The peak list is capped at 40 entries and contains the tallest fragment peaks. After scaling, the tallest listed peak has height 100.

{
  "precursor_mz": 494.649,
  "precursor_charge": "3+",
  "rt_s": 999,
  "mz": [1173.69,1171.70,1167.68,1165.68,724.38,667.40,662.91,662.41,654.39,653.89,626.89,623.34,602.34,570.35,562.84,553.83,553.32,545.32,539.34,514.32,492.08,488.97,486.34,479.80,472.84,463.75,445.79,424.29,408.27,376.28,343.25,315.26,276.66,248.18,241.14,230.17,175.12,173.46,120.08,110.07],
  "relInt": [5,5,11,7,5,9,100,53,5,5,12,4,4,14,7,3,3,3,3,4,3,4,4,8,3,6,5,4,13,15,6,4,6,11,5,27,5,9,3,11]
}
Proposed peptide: [+229.1629]-LK[+229.1629]DAYGK[+229.1629] [70%]
Measured neutral mass: 1480.925 Da
Matched peaks: 230.17 -> tag ion | 315.26 -> a1 | 343.25 -> b1 | 376.28 -> y1 | 408.27 -> b3++ | 488.97 -> precursor-NH3+++ | 545.32 -> b6-NH3++ | 553.83 -> b6++ | 570.35 -> y6++ | 667.40 -> y4

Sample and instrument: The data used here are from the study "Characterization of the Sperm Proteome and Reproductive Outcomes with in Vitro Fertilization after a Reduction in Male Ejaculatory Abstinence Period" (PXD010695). Biological source: Homo sapiens. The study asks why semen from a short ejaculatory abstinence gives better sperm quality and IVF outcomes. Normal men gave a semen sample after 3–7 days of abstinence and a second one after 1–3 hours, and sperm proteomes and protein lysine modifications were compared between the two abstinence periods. Sample conditions: material: sperm from semen; clinical group: normal. Cleavage enzyme: trypsin. Precursors were fragmented using HCD; instrument: Orbitrap Fusion.